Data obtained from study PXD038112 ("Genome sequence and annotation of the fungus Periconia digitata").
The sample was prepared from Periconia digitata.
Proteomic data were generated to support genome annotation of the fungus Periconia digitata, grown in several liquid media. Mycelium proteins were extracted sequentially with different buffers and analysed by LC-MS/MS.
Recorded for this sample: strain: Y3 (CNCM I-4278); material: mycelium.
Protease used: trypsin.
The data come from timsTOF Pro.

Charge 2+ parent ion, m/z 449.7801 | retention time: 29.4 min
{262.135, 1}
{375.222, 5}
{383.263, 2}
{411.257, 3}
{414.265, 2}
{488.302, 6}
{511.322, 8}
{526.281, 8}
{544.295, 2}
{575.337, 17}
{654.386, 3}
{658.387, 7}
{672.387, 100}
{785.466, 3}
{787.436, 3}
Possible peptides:
- LLPSLLDK [99%]
Theoretical neutral mass: 897.5535 Da
Mass error: -8.8 ppm
Bond coverage: 6 of 7
Species: Periconia digitata
Neutral mass: 897.546 Da
Order not fixed by the main ion series: D7-K8
Peak assignments: 262.135 y2 | 375.222 y3 | 383.263 a4 | 411.257 b4 | 488.302 y4 | 526.281 internal PSLLD | 575.337 y5 | 654.386 y6-H2O | 672.387 y6 | 785.466 y7